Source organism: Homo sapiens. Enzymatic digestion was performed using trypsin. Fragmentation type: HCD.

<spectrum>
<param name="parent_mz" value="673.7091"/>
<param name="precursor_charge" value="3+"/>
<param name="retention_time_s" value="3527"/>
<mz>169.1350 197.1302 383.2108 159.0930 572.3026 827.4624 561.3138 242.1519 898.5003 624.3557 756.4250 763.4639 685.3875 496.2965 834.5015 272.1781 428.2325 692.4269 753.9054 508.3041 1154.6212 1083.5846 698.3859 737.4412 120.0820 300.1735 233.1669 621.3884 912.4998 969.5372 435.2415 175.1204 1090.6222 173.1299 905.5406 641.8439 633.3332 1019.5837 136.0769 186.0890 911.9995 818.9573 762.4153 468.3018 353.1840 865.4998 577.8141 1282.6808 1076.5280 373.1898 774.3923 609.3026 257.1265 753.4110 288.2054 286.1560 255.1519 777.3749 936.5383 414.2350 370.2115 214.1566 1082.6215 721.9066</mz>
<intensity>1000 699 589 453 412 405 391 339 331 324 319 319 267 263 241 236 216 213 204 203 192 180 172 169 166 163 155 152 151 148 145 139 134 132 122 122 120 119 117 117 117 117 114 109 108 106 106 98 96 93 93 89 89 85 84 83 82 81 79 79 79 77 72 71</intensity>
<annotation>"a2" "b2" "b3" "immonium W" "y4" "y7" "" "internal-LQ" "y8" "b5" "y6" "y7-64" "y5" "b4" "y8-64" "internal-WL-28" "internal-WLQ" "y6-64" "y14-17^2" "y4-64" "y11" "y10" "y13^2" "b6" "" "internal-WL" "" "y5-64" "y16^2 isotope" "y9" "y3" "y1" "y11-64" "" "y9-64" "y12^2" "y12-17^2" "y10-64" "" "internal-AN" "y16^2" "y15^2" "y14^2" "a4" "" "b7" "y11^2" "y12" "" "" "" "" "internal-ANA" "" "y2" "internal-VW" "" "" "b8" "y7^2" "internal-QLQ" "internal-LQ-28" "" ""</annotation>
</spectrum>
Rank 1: PVWLQLQANAAAALHM[+15.9949]LR (99%)
PTMs: oxidation on M16
Theoretical neutral mass: 2018.0884 Da
Precursor mass error: +8.5 ppm
Share of listed intensity explained: 85%
Backbone bonds with an ion: 16 of 17
Protein: Ras and Rab interactor 1 (RIN1, Q13671)